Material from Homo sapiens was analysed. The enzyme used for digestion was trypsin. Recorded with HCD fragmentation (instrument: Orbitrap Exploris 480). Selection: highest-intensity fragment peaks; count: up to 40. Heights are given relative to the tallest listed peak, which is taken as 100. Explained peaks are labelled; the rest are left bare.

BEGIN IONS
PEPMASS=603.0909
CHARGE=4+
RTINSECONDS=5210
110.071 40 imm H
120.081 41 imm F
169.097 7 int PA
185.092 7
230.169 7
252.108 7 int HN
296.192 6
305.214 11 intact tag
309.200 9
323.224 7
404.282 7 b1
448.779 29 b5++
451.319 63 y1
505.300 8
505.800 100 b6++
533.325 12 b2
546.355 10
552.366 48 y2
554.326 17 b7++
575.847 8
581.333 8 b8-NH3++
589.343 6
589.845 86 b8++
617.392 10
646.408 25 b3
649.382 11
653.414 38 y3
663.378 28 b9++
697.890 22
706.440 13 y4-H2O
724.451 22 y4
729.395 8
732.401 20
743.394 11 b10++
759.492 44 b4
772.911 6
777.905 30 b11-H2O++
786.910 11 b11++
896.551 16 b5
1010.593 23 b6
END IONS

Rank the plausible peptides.
(tmtpro)-VELLHNPAFC(cam)SLATTK(tmtpro), probability 99%